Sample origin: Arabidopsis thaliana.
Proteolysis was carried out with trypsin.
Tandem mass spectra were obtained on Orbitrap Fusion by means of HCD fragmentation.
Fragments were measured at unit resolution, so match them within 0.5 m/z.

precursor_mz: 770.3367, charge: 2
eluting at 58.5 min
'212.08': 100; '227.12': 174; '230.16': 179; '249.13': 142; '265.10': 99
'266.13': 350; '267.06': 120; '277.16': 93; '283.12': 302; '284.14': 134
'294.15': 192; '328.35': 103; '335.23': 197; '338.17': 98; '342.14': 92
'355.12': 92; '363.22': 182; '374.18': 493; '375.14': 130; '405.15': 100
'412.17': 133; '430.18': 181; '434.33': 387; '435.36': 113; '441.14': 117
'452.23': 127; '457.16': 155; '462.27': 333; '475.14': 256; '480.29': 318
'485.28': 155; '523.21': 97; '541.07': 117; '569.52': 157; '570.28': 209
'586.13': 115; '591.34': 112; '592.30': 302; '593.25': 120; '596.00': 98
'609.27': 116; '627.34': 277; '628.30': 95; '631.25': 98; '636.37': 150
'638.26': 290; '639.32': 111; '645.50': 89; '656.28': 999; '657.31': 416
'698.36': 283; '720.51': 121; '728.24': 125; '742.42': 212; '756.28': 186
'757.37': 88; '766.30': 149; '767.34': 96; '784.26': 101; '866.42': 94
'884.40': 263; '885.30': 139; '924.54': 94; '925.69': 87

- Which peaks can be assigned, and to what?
  265.10 is y(2)-H2O | 266.13 is b(3)-H2O | 283.12 is y(2) | 284.14 is b(3) | 363.22 is b(4)-H2O | 412.17 is y(3)-H2O | 430.18 is y(3) | 452.23 is a(5) | 462.27 is b(5)-H2O | 480.29 is b(5) | 627.34 is b(6) | 628.30 is b(6) M+1 | 638.26 is y(5)-H2O | 639.32 is y(5)-H2O M+1 | 656.28 is y(5) | 657.31 is y(5) M+1 | 756.28 is b(7) | 757.37 is b(7) M+1 | 766.30 is y(6)-H2O | 784.26 is y(6) | 866.42 is b(8)-H2O | 884.40 is b(8) | 885.30 is b(8) M+1

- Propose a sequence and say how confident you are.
  EGPPVFEQPEM(ox)TY - secure

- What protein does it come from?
  Ribulose bisphosphate carboxylase/oxygenase activase, chloroplastic (RCA, P10896), residues 378 to 390 (not unique: other genes encoding it, 1).

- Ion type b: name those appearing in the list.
  b3, b5, b6, b7 and b8.

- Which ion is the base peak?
  The signal at m/z 656.28 is annotated y(5): the last 5 residues (PEMTY), charge 1+.